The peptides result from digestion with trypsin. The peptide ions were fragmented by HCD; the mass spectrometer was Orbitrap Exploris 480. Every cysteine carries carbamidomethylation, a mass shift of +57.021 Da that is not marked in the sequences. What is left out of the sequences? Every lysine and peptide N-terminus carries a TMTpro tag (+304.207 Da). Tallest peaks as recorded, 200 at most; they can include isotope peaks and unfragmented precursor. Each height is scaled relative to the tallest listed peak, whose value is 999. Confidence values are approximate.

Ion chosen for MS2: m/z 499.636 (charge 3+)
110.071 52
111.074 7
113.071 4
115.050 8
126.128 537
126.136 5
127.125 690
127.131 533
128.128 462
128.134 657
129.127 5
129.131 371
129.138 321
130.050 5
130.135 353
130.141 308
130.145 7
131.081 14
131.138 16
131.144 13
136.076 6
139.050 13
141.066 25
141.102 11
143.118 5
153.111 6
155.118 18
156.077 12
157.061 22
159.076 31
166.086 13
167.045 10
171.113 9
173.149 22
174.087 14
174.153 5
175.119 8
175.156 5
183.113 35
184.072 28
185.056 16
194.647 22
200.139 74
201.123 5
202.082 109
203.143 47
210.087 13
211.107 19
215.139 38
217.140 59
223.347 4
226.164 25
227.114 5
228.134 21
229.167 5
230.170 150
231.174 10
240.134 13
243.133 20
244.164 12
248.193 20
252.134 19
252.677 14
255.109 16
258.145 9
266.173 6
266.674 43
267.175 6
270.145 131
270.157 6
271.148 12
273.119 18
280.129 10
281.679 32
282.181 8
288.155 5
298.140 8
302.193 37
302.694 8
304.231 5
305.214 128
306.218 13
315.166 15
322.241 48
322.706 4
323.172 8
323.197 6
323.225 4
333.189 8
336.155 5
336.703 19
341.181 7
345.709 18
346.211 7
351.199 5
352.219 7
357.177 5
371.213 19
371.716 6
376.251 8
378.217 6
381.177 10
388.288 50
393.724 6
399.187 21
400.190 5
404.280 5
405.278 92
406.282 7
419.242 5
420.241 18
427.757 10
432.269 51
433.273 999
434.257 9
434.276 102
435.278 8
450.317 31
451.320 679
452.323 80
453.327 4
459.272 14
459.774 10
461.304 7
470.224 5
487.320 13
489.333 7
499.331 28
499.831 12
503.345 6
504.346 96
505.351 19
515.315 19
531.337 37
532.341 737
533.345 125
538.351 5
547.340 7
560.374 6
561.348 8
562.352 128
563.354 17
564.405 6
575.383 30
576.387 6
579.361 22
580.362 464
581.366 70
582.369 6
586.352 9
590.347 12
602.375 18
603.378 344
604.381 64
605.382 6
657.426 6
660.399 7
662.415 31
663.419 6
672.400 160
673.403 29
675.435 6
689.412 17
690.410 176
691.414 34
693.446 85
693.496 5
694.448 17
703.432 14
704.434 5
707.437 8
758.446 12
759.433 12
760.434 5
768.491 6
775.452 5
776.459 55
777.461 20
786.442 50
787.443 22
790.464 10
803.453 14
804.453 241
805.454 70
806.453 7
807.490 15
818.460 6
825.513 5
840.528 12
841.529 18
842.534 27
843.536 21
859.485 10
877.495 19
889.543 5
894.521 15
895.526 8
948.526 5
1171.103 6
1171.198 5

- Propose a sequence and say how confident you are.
  QVASNLEK
Confidence in the match: firm, 99%

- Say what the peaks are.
  tag reporter: 126.128
tag reporter: 126.136
tag reporter: 127.125
tag reporter: 127.131
tag reporter: 128.128
tag reporter: 128.134
tag reporter: 129.127
tag reporter: 129.131
tag reporter: 129.138
tag reporter: 130.135
tag reporter: 130.141
tag reporter: 130.145
int. AS-CO: 131.081
tag reporter: 131.138
tag reporter: 131.144
int. AS-H2O: 141.066
int. VA-CO: 143.118
int. AS: 159.076
int. VA: 171.113
int. SN-CO: 174.087
int. SN-H2O: 184.072
int. NL-CO: 200.139
int. SN: 202.082
int. LE-CO: 215.139
y1++: 226.164
int. NL: 228.134
int. VAS-H2O: 240.134
int. LE: 243.133
int. ASN-H2O: 255.109
int. VAS: 258.145
int. ASN: 273.119
y2-H2O++: 281.679
y2-H2O++ isotope: 282.181
cleaved tag: 305.214
cleaved tag isotope: 306.218
int. SNL: 315.166
int. NLE: 357.177
a1+: 405.278
a1+ isotope: 406.282
b1+: 433.273
b1+ isotope: 434.276
b1+ 2nd isotope: 435.278
y1+: 451.320
y1+ isotope: 452.323
y1+ 2nd isotope: 453.327
a2+: 504.346
a2+ isotope: 505.351
b2-NH3+: 515.315
b2+: 532.341
b2+ isotope: 533.345
y2-H2O+: 562.352
y2-H2O+ isotope: 563.354
a3+: 575.383
a3+ isotope: 576.387
y2+: 580.362
y2+ isotope: 581.366
y2+ 2nd isotope: 582.369
b3-NH3+: 586.352
b3+: 603.378
b3+ isotope: 604.381
b3+ 2nd isotope: 605.382
a4+: 662.415
a4+ isotope: 663.419
b4-H2O+: 672.400
b4-H2O+ isotope: 673.403
y3-H2O+: 675.435
b4+: 690.410
b4+ isotope: 691.414
y3+: 693.446
y3+ isotope: 694.448
a5+: 776.459
a5+ isotope: 777.461
b5-H2O+: 786.442
b5-H2O+ isotope: 787.443
y4-NH3+: 790.464
b5+: 804.453
b5+ isotope: 805.454
b5+ 2nd isotope: 806.453
y4+: 807.490
y5-NH3+: 877.495
y5+: 894.521
y5+ isotope: 895.526
y6-NH3+: 948.526

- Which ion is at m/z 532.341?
  The signal at m/z 532.341 corresponds to b2+, namely the first 2 residues (QV), charge 1+.

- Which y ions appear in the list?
  y1, y2, y3, y4 and y5.

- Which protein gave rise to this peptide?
  Myosin-10 (MYH10, P35580), residues 1441 to 1448.